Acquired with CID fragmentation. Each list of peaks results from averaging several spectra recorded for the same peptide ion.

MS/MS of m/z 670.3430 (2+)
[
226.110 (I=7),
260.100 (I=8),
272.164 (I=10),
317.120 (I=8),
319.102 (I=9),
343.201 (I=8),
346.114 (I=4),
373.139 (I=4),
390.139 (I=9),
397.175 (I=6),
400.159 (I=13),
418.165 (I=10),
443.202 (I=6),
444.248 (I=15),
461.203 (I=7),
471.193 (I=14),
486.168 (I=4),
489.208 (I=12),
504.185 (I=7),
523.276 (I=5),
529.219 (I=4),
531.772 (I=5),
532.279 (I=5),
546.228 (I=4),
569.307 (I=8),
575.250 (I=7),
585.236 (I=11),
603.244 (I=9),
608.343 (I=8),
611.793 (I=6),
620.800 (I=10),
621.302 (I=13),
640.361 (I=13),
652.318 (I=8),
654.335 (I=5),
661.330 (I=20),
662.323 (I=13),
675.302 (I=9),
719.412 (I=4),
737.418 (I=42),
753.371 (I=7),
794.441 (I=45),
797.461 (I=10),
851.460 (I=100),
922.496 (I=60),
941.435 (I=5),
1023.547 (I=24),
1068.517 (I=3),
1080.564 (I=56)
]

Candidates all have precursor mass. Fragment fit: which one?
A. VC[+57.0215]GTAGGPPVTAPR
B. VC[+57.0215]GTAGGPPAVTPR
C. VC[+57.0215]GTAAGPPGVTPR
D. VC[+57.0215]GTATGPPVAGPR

A, namely VC[+57.0215]GTAGGPPVTAPR.

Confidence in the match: almost certain, 99%
Fragment matches: 851.460 -> y9; 922.496 -> y10; 1080.564 -> y12; 794.441 -> y8; 737.418 -> y7; 1023.547 -> y11; 661.330 -> prec-H2O^2; 444.248 -> y4; 471.193 -> b5-H2O; 621.302 -> y13^2 iso1; 400.159 -> b4-H2O; 640.361 -> y6; 489.208 -> b5; 585.236 -> b7-H2O; 272.164 -> y2; 620.800 -> y13^2; 418.165 -> b4; 603.244 -> b7; 319.102 -> internal C[+57.0215]GT; 390.139 -> internal C[+57.0215]GTA; 260.100 -> b2; 317.120 -> b3; 343.201 -> y3; 575.250 -> a7; 461.203 -> a5; 611.793 -> y13-H2O^2; 532.279 -> y12-NH3^2; 531.772 -> y12-H2O^2; 719.412 -> y7-H2O; 546.228 -> b6; 1068.517 -> b12